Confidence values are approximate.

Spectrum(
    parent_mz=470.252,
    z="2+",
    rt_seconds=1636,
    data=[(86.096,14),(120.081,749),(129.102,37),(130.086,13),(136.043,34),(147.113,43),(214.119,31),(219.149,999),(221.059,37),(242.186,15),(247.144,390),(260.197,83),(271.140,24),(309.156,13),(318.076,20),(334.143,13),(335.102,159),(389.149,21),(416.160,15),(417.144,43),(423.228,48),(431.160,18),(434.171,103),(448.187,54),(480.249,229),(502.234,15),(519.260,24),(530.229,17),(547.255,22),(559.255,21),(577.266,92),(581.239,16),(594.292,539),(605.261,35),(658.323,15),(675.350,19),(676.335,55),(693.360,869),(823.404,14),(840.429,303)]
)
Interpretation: VFVNGM(+31.99)LK (high)
Mods: dioxidation on M6
Monoisotopic mass: 938.4895 Da
Matched intensity: 93%
Bond coverage: 7 of 7
Assignments:
147.11,y1 +K
260.20,y2 +L
423.23,y3 +M(+31.99)
480.25,y4 +G
594.29,y5 +N
693.36,y6 +V
840.43,y7 +F
247.14,b2 +VF
129.10,y1-H2O
130.09,y1-NH3
242.19,y2-H2O
577.27,y5-NH3
676.34,y6-NH3
823.40,y7-NH3
219.15,a2
214.12,int. VN
221.06,int. GM(+31.99)
271.14,int. VNG
334.14,int. GM(+31.99)L
335.10,int. NGM(+31.99)
434.17,int. VNGM(+31.99)
448.19,int. NGM(+31.99)L
86.10,immonium L/I
120.08,immonium F

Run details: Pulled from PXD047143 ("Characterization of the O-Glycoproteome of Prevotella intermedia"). Sample organism: Prevotella intermedia ATCC 25611 = DSM 20706. Sample details: strain: ATCC 25611. The enzyme used for digestion was trypsin. Acquisition instrument: Orbitrap Fusion Lumos.